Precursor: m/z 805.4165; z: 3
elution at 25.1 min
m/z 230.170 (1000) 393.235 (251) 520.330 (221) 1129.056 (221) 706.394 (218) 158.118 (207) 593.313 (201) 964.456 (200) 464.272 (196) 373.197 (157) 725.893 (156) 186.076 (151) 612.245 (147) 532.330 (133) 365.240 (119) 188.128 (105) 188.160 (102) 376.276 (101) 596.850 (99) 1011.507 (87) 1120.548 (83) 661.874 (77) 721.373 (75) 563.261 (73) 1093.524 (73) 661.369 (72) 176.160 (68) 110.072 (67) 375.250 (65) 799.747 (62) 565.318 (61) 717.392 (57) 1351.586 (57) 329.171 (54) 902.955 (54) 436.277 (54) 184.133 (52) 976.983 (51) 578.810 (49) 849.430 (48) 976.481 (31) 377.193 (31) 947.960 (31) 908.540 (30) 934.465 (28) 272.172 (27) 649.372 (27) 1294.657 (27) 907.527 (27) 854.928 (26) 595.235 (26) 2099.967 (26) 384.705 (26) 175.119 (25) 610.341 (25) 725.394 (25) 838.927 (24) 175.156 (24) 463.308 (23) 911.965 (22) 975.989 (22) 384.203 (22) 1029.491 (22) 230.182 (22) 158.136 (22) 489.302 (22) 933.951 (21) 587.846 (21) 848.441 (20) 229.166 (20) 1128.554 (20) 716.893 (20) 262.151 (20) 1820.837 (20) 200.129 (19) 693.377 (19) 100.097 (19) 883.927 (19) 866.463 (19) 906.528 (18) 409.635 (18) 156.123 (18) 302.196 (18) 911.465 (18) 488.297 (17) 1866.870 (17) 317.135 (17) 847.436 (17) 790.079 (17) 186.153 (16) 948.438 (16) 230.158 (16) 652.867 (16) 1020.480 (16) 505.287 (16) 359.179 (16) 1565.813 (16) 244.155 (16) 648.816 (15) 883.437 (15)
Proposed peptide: [TMT6plex]-YAEQQDEEEK[TMT6plex]GEGSK[TMT6plex], probability 0.99
Mods: a TMT 6/10/11-plex tag on the N-terminus, a TMT 6/10/11-plex tag on K10 and a TMT 6/10/11-plex tag on K15
Chemical formula: C94[13C]12H167N22[15N]3O38
Theoretical neutral mass: 2413.2217 Da
Precursor error: +2.5 ppm
Explained intensity: 58%
Bond coverage: 14 of 14
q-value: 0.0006
Organism: Mus musculus
Neutral mass: 2413.228 Da
Residues whose order the peaks leave open: none
Peak identities: 230.170 [intact tag] | 365.240 [a1] | 376.276 [y1] | 393.235 [b1] | 436.277 [a2] | 463.308 [y2] | 464.272 [b2] | 520.330 [y3] | 532.330 [y6^2] | 565.318 [a3] | 587.846 [y7-H2O^2] | 593.313 [b3] | 596.850 [y7^2] | 649.372 [y4] | 661.369 [y8^2] | 661.874 [y8^2 isotope] | 693.377 [a4] | 706.394 [y5] | 716.893 [y9-H2O^2] | 721.373 [b4] | 725.893 [y9^2] | 799.747 [parent-NH3^3] | 838.927 [y11-NH3^2] | 847.436 [y11^2] | 849.430 [b5] | 854.928 [b10^2] | 883.437 [b11^2] | 902.955 [y12-NH3^2] | 911.465 [y12^2] | 911.965 [y12^2 isotope] | 947.960 [b12^2] | 964.456 [b6] | 975.989 [y13^2] | 1011.507 [y14^2] | 1351.586 [b9] | 1565.813 [y10]

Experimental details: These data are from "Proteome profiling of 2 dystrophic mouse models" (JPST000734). Sample organism: Mus musculus. Digestion enzyme: trypsin. Instrument and fragmentation method: Q Exactive, HCD.